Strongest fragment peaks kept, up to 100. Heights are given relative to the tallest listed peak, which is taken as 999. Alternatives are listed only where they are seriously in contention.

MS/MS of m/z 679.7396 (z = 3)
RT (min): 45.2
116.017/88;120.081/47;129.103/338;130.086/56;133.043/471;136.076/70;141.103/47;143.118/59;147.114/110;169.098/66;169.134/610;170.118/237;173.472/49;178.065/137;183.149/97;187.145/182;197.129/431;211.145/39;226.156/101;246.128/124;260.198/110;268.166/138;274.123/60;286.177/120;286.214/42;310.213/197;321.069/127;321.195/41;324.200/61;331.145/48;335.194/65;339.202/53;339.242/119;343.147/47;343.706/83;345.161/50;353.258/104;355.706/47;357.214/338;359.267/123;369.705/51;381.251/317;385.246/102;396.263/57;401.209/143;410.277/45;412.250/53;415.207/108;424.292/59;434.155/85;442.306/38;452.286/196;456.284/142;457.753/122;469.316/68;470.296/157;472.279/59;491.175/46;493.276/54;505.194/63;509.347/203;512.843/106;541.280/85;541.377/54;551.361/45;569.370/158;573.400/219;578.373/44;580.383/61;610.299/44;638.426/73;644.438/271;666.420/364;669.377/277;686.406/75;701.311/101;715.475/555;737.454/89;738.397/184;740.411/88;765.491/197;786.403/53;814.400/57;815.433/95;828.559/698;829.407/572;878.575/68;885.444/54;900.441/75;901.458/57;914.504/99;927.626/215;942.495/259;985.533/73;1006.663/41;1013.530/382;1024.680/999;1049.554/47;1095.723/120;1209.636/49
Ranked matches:
1. KPIGLC(+57.02)C(+57.02)IAPVLAAK(+86.04)VIK (90%)
Molecular formula: C93H165N23O23S2
Matched intensity: 63%
Cleavages seen: 16 of 17
Protein: Glutamine amidotransferase-like class 1 domain-containing protein 3, mitochondrial (Gatd3, Q9D172)
Protein's organism: Mus musculus
Fragment ions:
ion	m/z
y(1)	147.114
y(2)	260.198
y(3)	359.267
y(4)	573.400
y(5)	644.438
y(6)	715.475
y(7)	828.559
y(8)	927.626
y(9)	1024.680
y(9)²⁺	512.843
y(10)	1095.723
b(2)	226.156
b(3)	339.242
b(4)	396.263
b(5)	509.347
b(6)	669.377
b(6)²⁺	335.194
b(7)	829.407
b(7)²⁺	415.207
b(8)	942.495
b(9)	1013.530
y(1)-H2O	129.103
y(1)-NH3	130.086
a(8)	914.504
a(9)	985.533
internal-PIG	268.166
internal-PVL	310.213
internal-GLC(+57.02)	331.145
internal-C(+57.02)IA	345.161
internal-AAK(+86.04)	357.214
internal-PIGL	381.251
internal-AK(+86.04)V	385.246
internal-LC(+57.02)C(+57.02)	434.155
internal-PVLAA	452.286
internal-AAK(+86.04)V	456.284
internal-LAAK(+86.04)	470.296
internal-GLC(+57.02)C(+57.02)	491.175
internal-C(+57.02)C(+57.02)IA	505.194
internal-PIGLC(+57.02)	541.280
internal-PVLAAK(+86.04)	666.420
internal-PIGLC(+57.02)C(+57.02)	701.311
C(cam) immonium	133.043

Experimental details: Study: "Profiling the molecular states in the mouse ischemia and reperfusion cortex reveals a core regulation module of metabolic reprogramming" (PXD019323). Species sampled: Mus musculus. Cleaved with trypsin. Fragmentation by HCD; spectra measured on Q Exactive Plus.